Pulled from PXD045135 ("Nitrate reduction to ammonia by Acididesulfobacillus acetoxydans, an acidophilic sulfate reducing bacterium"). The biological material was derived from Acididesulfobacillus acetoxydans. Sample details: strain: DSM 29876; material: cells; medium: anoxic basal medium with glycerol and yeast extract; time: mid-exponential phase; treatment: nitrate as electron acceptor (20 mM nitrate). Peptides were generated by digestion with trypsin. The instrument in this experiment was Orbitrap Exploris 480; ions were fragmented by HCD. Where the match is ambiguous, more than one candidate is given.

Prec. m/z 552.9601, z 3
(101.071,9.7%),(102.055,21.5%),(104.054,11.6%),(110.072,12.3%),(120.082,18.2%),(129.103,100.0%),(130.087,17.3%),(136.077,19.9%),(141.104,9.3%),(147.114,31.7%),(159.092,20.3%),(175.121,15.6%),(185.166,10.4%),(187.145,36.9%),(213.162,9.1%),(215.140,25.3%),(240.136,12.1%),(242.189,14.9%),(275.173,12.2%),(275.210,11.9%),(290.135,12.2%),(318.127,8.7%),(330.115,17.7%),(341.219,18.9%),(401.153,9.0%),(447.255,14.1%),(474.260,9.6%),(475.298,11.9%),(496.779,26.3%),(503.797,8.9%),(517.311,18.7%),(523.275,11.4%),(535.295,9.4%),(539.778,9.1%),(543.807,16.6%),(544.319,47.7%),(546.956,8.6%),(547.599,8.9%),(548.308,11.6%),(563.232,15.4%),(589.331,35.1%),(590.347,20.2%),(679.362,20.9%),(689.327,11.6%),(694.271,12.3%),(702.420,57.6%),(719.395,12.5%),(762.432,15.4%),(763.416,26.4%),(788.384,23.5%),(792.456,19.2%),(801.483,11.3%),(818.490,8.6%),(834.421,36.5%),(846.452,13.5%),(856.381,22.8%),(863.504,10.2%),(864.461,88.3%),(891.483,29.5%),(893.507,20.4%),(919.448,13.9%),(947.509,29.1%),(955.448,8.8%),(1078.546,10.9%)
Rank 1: EKGGGPSENVLNNTLK 90%
PTMs: none
Calculated monoisotopic mass: 1655.8479 Da
Mass error: +6.4 ppm
Intensity explained: 27%
Cleavages seen: 4 of 15
Observed mass: 1655.858 Da
Order not shown by the fragments: E1-N9, N12-L15
Ion assignments: 102.055 = a1+; 129.103 = y1-H2O+; 130.087 = y1-NH3+; 147.114 = y1+; 240.136 = b2-H2O+; 242.189 = y2-H2O+; 546.956 = parent-H2O+++; 589.331 = y5+; 702.420 = y6+; 801.483 = y7+; 856.381 = b9+; 955.448 = b10+
Probable second peptide in the scan: QAM[+15.9949]AYMLDEDTVKK [z=3] - 275.210 = y2+; 590.347 = y5+; 719.395 = y6+; 834.421 = y7+; 947.509 = y8+; 1078.546 = y9+